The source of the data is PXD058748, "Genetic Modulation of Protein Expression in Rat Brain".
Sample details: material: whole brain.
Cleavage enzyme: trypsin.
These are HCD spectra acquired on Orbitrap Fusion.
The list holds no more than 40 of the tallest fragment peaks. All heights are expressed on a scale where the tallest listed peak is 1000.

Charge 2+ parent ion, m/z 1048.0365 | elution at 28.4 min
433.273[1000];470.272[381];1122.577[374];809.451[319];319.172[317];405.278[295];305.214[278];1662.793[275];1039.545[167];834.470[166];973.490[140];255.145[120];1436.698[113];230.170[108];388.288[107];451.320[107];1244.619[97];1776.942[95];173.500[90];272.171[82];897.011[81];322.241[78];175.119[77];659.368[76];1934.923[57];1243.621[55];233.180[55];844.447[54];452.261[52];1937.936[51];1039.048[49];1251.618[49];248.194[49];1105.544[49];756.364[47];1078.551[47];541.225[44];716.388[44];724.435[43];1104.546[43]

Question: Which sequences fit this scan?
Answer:
* [TMTpro]-QPEGQEPSEPIEPTPR	0.99

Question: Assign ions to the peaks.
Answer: y1 at 175.12; y2-NH3 at 255.15; y2 at 272.17; whole tag at 305.21; a1 at 405.28; b1 at 433.27; y4-H2O at 452.26; y4 at 470.27; PEGQE internal at 541.23; b3 at 659.37; b4 at 716.39; y7 at 809.45; b5 at 844.45; b6 at 973.49; y10-NH3 at 1105.54; y10 at 1122.58; y11 at 1251.62; y13 at 1436.70; y15 at 1662.79

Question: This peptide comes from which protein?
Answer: Actin filament-associated protein 1-like 2 (Afap1l2, A0A8I5ZSJ9), residues 636 to 651 (other genes whose proteins hold it: 2).

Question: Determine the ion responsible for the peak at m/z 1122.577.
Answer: The peak at m/z 1122.577 is the ion y10, which here means the last 10 residues (PSEPIEPTPR), charge 1+.

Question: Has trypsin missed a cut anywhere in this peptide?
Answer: No, none.